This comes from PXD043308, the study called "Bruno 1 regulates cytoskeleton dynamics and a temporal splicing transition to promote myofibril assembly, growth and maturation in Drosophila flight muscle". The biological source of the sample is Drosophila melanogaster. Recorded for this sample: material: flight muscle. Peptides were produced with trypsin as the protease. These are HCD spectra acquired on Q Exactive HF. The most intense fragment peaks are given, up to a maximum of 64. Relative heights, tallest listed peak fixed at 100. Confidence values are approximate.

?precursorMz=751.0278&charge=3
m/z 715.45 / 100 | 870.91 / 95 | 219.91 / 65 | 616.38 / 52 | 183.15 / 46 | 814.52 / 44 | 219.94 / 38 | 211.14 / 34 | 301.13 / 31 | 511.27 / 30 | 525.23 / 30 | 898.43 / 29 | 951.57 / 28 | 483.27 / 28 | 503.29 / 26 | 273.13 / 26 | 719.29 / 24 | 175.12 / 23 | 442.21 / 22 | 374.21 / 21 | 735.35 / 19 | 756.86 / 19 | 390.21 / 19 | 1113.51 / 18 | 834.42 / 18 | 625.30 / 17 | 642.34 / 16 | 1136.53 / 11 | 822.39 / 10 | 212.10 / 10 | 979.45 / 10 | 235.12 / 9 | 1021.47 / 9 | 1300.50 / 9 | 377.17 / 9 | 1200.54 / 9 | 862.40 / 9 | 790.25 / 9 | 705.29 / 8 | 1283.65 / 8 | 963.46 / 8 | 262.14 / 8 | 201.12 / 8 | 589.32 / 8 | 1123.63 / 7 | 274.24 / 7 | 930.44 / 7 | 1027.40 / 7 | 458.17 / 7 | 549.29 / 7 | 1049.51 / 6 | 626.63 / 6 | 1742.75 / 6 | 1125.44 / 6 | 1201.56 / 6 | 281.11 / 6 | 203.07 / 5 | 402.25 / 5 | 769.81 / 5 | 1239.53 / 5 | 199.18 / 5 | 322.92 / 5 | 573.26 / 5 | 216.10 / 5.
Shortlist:
- PIYHPMNDC[Carbamidomethyl]GDHVVLINTR (99%)
Chemical formula: C97H151N29O29S2
Precursor mass error: -2.6 ppm
Bond coverage: 14 of 18
From protein: Large ribosomal subunit protein uL13m (mRpL13, Q9VJ38)
Protein positions: 44-62
Taxon: Drosophila melanogaster
Neutral mass: 2250.062 Da
Assignments: y1 175.12, a2 183.15, b2 211.14, NT internal 216.10, HP internal 235.12, YH-28 internal 273.13, YH internal 301.13, b3 374.21, y3 390.21, PMND internal 458.17, a4 483.27, y4 503.29, b4 511.27, y5 616.38, y16^3 626.63, y11^2 642.34, y6 715.45, b12^2 719.29, y13^2 756.86, y7 814.52, y14^2 822.39, y15-17^2 862.40, y15^2 870.91, y16-18^2 930.44, y8 951.57, b17-18^2 979.45, y10 1123.63, y11 1283.65, b11 1300.50